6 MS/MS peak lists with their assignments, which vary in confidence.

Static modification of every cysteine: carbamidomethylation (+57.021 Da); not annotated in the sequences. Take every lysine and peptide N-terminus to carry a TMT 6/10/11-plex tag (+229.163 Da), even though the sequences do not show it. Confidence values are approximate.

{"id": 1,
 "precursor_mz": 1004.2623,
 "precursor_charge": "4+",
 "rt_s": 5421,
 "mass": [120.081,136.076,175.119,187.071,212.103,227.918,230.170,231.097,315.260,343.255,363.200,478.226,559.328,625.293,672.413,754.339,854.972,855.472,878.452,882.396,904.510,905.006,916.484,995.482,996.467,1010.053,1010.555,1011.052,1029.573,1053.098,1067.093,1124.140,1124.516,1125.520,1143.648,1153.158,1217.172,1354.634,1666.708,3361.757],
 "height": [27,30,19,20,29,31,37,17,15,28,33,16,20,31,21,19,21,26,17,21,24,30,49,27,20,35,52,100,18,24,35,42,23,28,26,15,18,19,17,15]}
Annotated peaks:
* 120.081 = immonium F
* 175.119 = y1
* 187.071 = internal GE
* 230.170 = cleaved tag
* 231.097 = internal ET
* 315.260 = a1
* 343.255 = b1
* 363.200 = y3
* 478.226 = y4
* 559.328 = b3
* 625.293 = y5
* 672.413 = b4
* 754.339 = y6
* 854.972 = b13^2
* 855.472 = b13^2 M+1
* 882.396 = y7
* 904.510 = b14^2
* 905.006 = b14^2 M+1
* 916.484 = b6
* 995.482 = y8
* 1010.555 = b16^2
* 1011.052 = b16^2 M+1
* 1029.573 = b7
* 1067.093 = b17^2
* 1124.516 = y9
* 1125.520 = y9 M+1
Proposed sequence: LSELEDLLPSRPEVPN[+0.9840]IIGETEEVELQEFDSTR
Confidence: 85%
Modified residues: deamidation on N16
Calculated monoisotopic mass: 4013.0208 Da
Matched intensity: 69%
Protein match: DnaJ homolog subfamily A member 2 (DNAJA2, O60884)
Position in protein: 348-380
Neutral mass: 4013.020 Da

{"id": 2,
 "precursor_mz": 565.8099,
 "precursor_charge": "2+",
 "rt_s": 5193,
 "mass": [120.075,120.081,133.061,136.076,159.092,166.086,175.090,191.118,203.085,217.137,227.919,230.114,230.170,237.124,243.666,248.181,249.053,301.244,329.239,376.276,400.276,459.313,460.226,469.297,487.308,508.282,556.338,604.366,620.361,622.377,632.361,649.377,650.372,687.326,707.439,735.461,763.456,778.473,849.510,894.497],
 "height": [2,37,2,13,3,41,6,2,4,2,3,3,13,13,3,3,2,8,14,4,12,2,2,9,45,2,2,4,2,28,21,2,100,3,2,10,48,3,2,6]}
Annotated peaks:
* 120.081 = immonium F
* 136.076 = immonium Y
* 166.086 = y1
* 175.090 = internal MA-CO
* 203.085 = internal MA
* 230.170 = cleaved tag
* 237.124 = y2
* 301.244 = a1
* 329.239 = b1
* 400.276 = b2
* 459.313 = a3
* 469.297 = b3-H2O
* 487.308 = b3
* 622.377 = a4
* 632.361 = b4-H2O
* 650.372 = b4
* 735.461 = a5
* 763.456 = b5
* 894.497 = b6
Proposed sequence: VASYIMAF
Confidence: 99%
Modified residues: only the fixed ones
Calculated monoisotopic mass: 1129.6045 Da
Matched intensity: 89%
Protein match: Soluble calcium-activated nucleotidase 1 (CANT1, Q8WVQ1)
Position in protein: 370-377
Neutral mass: 1129.605 Da

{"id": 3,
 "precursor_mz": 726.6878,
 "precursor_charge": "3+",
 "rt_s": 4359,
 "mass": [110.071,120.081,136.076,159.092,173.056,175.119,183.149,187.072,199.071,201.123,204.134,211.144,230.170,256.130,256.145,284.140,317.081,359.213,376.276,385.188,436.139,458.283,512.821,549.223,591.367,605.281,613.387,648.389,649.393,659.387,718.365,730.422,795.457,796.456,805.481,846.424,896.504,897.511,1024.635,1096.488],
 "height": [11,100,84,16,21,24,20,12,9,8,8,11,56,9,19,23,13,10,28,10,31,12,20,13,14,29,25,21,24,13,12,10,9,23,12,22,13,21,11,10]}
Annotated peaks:
* 175.119 = y1
* 230.170 = cleaved tag
* 359.213 = b1
* 605.281 = b3
* 718.365 = b4
* 846.424 = b5
Proposed sequence: EMDLQVQNAMDQLEQR selected as M+1
Confidence: 50%
Neutral mass: 2177.042 Da (M+1 peak)

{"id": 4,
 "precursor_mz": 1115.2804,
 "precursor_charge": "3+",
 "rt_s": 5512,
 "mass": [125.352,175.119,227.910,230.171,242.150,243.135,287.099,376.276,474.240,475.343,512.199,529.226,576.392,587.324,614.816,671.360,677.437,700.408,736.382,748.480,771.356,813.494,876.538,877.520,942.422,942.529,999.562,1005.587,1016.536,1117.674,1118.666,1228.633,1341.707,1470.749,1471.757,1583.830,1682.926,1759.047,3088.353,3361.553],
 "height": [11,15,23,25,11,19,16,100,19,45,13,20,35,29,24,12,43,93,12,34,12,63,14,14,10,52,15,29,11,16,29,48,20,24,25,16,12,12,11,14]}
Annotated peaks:
* 230.171 = cleaved tag
* 242.150 = internal IQ
* 243.135 = internal EL
* 287.099 = internal GND
* 376.276 = y1
* 474.240 = b2
* 475.343 = y2
* 576.392 = y3
* 587.324 = b3
* 677.437 = y4
* 700.408 = b4
* 748.480 = y5
* 813.494 = b5
* 877.520 = y6
* 942.529 = b6
* 999.562 = b7
* 1005.587 = y7
* 1118.666 = y8
* 1228.633 = b9
* 1341.707 = b10
* 1470.749 = b11
* 1471.757 = b11 M+1
* 1583.830 = b12
* 1682.926 = b13
Proposed sequence: DELILEGNDIELVSNSAALIQQ[+0.9840]ATTVK
Confidence: 50%
Next best: DELILEGNDIELVSNSAALIQ[+0.9840]QATTVK (prob. 45%)
Same sequence; the site is what is uncertain.
Protein match: Large ribosomal subunit protein uL6 (RPL9, P32969)
Position in protein: 142-168
Neutral mass: 3342.819 Da

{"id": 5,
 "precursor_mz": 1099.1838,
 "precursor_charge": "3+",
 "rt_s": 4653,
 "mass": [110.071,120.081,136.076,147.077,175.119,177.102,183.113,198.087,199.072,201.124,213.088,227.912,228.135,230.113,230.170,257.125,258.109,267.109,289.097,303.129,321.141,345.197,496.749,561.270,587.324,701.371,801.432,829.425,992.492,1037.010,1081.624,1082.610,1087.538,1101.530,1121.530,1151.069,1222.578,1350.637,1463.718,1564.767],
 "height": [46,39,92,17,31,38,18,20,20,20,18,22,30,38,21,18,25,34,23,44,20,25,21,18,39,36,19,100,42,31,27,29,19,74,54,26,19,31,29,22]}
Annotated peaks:
* 110.071 = immonium H
* 175.119 = y1
* 230.170 = cleaved tag
* 1037.010 = b17^2
* 1101.530 = b18^2
* 1564.767 = b12
Proposed sequence: HHEAASWADSSRHSQVGQ[+0.9840]EQSSGSRTSR
Confidence: 30%
Next best: HHEAASWADSSRHSQVGQEQ[+0.9840]SSGSRTSR (prob. 15%); HHEAASWADSSRHSQ[+0.9840]VGQEQSSGSRTSR (prob. 15%); ARPPRCHCRHHTTGPGCESCRPSHR (prob. 10%)
Neutral mass: 3294.530 Da

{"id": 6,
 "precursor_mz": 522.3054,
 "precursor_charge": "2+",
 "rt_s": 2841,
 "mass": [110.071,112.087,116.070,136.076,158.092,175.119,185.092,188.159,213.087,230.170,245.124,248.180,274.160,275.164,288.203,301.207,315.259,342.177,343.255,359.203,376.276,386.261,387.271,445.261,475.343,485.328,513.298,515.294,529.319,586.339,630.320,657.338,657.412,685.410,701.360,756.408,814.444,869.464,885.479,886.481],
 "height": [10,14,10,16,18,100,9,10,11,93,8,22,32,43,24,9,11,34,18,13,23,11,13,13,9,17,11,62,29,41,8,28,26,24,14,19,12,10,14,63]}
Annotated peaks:
* 112.087 = immonium R-NH3
* 158.092 = y1-NH3
* 175.119 = y1
* 185.092 = internal PS
* 230.170 = cleaved tag
* 245.124 = y2-NH3
* 315.259 = a1
* 342.177 = y3-NH3
* 343.255 = b1
* 359.203 = y3
* 513.298 = prec-H2O^2
* 515.294 = y5
* 529.319 = b3
* 586.339 = b4
* 630.320 = y6
* 657.412 = a5
* 685.410 = b5
* 701.360 = y7
Proposed sequence: LADGVPSR
Confidence: 99%
Modified residues: only the fixed ones
Calculated monoisotopic mass: 1042.5974 Da
Matched intensity: 56%
Neutral mass: 1042.596 Da

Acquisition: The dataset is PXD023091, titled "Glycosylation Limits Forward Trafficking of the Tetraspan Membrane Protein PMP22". The sample was sourced from Homo sapiens. Recorded for this sample: strain: HEK293; material: cell lysate; treatment: anti-myc co-immunoprecipitation (PMP22 bait); extract: anti-myc immunoprecipitate; method: TMT 6-plex, MudPIT LC-MS/MS. Enzymatic digestion was performed using trypsin. These are HCD spectra.